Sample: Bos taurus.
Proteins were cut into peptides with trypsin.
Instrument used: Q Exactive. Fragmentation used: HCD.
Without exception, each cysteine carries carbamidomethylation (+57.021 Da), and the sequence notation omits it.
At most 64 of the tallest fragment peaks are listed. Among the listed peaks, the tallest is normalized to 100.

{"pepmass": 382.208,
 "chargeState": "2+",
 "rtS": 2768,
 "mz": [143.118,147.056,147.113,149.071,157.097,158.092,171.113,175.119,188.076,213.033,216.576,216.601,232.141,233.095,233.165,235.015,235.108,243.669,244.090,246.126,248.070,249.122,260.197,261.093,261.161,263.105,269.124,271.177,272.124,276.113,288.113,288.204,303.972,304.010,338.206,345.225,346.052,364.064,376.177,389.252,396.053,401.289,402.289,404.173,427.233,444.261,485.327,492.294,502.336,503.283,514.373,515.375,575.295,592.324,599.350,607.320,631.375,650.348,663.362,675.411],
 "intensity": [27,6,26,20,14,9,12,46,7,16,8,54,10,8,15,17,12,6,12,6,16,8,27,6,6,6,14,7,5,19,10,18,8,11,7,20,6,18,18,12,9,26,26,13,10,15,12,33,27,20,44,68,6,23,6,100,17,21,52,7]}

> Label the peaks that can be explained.
b2 = 157.097, y1-17 = 158.092, y1 = 175.119, y2 = 232.141, b3 = 272.124, y3 = 345.225, y4 = 492.294, y5 = 607.320

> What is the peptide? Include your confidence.
GVDFIGR
Conf.: 0.99

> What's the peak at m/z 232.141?
The ion y2 accounts for m/z 232.141: the last 2 residues (GR), charge 1+.

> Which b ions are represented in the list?
b2 and b3.

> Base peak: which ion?
The signal at m/z 607.320 is annotated y5: the last 5 residues (DFIGR), charge 1+.

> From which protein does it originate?
Pyruvate dehydrogenase phosphatase regulatory subunit, mitochondrial (PDPR, O46504), residues 745 to 751.